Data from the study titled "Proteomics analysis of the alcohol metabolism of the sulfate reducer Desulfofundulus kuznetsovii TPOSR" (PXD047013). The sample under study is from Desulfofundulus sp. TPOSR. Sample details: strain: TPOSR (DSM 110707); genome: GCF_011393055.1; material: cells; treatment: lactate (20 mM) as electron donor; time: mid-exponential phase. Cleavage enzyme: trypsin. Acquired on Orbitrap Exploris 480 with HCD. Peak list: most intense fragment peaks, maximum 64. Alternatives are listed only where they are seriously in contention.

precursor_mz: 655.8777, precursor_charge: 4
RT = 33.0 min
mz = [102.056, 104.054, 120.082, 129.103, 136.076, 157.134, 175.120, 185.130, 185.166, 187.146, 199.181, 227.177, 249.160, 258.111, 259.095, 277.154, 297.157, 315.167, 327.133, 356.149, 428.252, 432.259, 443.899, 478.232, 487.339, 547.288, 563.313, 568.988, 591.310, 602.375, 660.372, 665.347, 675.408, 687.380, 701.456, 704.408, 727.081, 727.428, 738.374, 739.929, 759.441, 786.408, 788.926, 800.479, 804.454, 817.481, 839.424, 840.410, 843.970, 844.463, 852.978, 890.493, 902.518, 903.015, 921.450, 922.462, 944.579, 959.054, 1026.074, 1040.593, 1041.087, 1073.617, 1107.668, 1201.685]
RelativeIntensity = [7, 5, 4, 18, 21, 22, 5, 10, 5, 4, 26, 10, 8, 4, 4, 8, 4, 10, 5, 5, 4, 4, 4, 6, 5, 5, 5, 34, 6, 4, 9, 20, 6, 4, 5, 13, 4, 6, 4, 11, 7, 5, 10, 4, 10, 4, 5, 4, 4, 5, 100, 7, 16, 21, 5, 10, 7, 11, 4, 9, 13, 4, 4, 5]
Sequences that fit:
1. LINSLYIVPEELEQHNLKLARK 0.99
Chemical formula: C119H198N32O34
Mass error: +2.6 ppm
Explained intensity: 71%
Backbone bonds with an ion: 11 of 21
Source protein: 2-oxoglutarate ferredoxin oxidoreductase subunit alpha (SAMN02745219_02230, A0A1M6I7F4)
Position in protein: 206-227
Observed mass: 2619.482 Da
Residues whose order the peaks leave open: N3-S4, L12-E13, Q14-K18, L19-K22
Interpreted peaks: y4 = 487.339; y9 = 1107.668; y11^2 = 675.408; y12^2 = 739.929; y13^2 = 804.454; y14^2 = 852.978; y14^3 = 568.988; y15^2 = 902.518; y16^2 = 959.054; y17^2 = 1040.593; b2 = 227.177; b4 = 428.252; b6 = 704.408; b7 = 817.481; y1-H2O = 129.103; y14-H2O^2 = 843.970; y14-NH3^2 = 844.463; b6-NH3 = 687.380; a2 = 199.181; int. LA-CO = 157.134; int. LA = 185.130; int. LY-CO = 249.160; int. EQ = 258.111; int. EE = 259.095; int. LY = 277.154; int. INS-H2O = 297.157; int. INS = 315.167; int. PEE = 356.149; int. NSLY = 478.232; immonium E = 102.056; immonium Y = 136.076; y15^2 M+1 = 903.015; y17^2 M+1 = 1041.087